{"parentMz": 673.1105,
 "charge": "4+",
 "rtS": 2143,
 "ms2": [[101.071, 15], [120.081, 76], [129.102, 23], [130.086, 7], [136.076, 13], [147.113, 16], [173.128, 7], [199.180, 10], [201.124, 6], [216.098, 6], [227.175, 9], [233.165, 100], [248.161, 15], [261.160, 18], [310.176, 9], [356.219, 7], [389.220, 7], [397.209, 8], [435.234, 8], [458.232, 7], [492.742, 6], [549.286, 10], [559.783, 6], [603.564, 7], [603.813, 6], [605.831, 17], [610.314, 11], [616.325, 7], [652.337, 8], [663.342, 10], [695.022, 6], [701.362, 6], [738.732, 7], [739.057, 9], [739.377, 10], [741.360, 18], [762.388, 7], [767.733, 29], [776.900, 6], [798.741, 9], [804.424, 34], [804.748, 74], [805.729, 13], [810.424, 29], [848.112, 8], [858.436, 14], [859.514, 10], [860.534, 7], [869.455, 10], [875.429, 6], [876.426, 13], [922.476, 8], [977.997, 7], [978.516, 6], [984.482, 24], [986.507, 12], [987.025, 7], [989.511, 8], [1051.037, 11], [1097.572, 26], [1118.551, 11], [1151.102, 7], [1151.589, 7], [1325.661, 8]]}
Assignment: FIQSLEQKYNIDLLDKMNVSYK (highly likely, 90%)
Molecular formula: C122H193N29O37S
Matched intensity: 68%
Bond coverage: 19 of 21
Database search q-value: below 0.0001
Source protein: ABC transporter ATPase (Celly_2606, F0R9S8)
Protein's organism: Cellulophaga lytica
Order not fixed by the main ion series: N10-I11, N18-V19
Matched peaks:
y1 147.113
y2 310.176
y3 397.209
y5 610.314
y6 741.360
y7 869.455
y7(2+) 435.234
y8 984.482
y8(2+) 492.742
y9 1097.572
y9(2+) 549.286
y10(2+) 605.831
y11 1325.661
y11(2+) 663.342
y13(2+) 776.900
y14(2+) 858.436
y15(2+) 922.476
y16(2+) 986.507
y17(2+) 1051.037
y18(3+) 738.732
y19(2+) 1151.102
y19(3+) 767.733
y20(3+) 810.424
y21(3+) 848.112
b2 261.160
b3 389.220
y1-H2O 129.102
y1-NH3 130.086
y16-NH3(2+) 977.997
b4-H2O 458.232
b6-NH3 701.362
a2 233.165
internal-SL-CO 173.128
internal-LL-CO 199.180
internal-SL 201.124
internal-QS 216.098
internal-LL 227.175
imm Q 101.071
imm F 120.081
imm Y 136.076

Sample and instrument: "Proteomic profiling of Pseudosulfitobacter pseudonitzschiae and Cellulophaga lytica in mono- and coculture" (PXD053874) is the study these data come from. The study's record names Cellulophaga lytica and Pseudosulfitobacter pseudonitzschiae. Sample conditions: material: cells from agar colonies; medium: RMAR agar (1.2% agar). Cleavage enzyme: trypsin. Peptides were fragmented with HCD and the spectra were recorded on Orbitrap Exploris 480.